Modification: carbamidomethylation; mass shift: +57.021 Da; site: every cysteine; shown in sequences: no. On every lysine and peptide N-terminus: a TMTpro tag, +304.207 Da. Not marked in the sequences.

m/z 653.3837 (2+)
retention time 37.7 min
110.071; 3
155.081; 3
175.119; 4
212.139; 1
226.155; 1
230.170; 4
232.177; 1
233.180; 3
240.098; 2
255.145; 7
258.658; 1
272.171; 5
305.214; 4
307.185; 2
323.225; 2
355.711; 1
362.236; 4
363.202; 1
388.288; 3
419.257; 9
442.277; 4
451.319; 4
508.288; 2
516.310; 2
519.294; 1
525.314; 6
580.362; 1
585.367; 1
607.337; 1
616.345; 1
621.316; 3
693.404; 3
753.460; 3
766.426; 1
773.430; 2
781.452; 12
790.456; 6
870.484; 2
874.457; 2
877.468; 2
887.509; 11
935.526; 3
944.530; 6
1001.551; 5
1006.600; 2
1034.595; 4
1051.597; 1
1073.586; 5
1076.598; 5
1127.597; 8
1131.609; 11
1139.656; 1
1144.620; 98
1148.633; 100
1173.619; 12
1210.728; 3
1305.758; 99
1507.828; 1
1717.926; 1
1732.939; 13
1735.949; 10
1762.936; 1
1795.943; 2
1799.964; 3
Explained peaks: 175.119 [y1 +R]; 272.171 [y2 +P]; 525.314 [y5 +PGV]; 693.404 [y7 +PA]; 790.456 [y8 +P]; 887.509 [y9 +P]; 944.530 [y10 +G]; 362.236 [b1 +G]; 419.257 [b2 +G]; 516.310 [b3 +P]; 781.452 [b6 +PPA]; 935.526 [b8 +PG]; 1034.595 [b9 +V]; 255.145 [y2-NH3]; 508.288 [y5-NH3]; 773.430 [y8-NH3]; 870.484 [y9-NH3]; 753.460 [a6]; 1006.600 [a9]; 1305.758 [precursor]; 305.214 [tag ion]
Ranked matches:
1. GGPPPAPGVPR, 99%
Modifications: only the fixed ones | Chemical formula: C53[13C]7H97N15[15N]2O15 | Calculated monoisotopic mass: 1304.7526 Da | Mass error: +0.2 ppm | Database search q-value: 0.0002 | Observed mass: 1304.753 Da | Order not shown by the fragments: P5-A6, P7-G8

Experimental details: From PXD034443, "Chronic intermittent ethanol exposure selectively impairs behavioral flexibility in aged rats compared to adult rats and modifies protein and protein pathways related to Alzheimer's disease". Species: Rattus norvegicus. Experimental condition: material: hippocampus; time: aged (70 weeks old at start); tmt mix: ethanol gavage and water gavage rats; fraction: 23. Proteins were cut into peptides with trypsin. Spectra were acquired on Q Exactive HF.